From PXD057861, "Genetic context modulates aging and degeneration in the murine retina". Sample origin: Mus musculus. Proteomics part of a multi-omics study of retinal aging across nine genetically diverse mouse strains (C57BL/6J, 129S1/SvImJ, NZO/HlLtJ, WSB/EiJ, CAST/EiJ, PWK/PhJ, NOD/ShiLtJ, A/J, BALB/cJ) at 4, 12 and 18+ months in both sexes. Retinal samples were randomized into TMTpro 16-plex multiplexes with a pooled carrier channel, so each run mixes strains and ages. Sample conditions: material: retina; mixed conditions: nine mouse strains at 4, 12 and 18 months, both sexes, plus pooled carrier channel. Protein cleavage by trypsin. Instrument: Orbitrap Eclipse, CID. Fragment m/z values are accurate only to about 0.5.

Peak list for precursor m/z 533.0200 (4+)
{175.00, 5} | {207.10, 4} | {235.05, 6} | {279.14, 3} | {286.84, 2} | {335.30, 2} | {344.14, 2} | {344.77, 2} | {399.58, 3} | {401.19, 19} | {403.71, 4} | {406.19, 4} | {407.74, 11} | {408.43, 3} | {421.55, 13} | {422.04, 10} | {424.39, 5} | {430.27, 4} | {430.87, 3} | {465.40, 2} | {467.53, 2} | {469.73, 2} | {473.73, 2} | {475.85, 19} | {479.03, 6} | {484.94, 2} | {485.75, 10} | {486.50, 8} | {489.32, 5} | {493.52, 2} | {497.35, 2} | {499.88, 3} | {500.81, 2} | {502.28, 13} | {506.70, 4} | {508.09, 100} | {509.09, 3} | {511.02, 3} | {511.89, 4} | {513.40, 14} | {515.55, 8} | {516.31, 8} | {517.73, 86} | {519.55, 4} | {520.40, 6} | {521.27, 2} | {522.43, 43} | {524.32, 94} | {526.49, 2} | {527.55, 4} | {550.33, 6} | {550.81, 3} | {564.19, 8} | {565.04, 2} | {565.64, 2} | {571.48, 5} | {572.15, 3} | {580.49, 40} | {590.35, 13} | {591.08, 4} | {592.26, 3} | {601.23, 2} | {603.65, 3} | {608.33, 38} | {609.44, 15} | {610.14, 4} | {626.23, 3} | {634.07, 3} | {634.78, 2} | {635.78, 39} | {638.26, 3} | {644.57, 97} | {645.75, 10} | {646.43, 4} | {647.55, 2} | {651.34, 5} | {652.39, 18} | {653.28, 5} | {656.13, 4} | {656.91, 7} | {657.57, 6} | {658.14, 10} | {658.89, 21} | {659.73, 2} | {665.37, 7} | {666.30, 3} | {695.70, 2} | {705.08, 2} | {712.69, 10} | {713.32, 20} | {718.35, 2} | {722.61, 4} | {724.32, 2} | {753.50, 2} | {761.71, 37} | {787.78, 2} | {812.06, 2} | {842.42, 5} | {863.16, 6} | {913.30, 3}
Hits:
#1 (+304.21)-TTTPHQETENERPER	high
Monoisotopic mass: 2128.0470 Da
Precursor mass error: +1.8 ppm
From protein: Midasin (Mdn1, A2ANY6)
Position in protein: 5235-5249
Protein's organism: Mus musculus
Order not fixed by the main ion series: E7-R12, P13-E14
Peaks accounted for: 508.09: y12 3+; 644.57: y10 2+; 580.49: y9 2+ or a3; 608.33: b3; 761.71: y12 2+; 475.85: y11 3+; 401.19: y3; 652.39: b14 3+; 609.44: b3 iso1; 590.35: b3-H2O; 422.04: b5 2+; 712.69: y11 2+; 485.75: b6 2+; 842.42: b5; 406.19: b1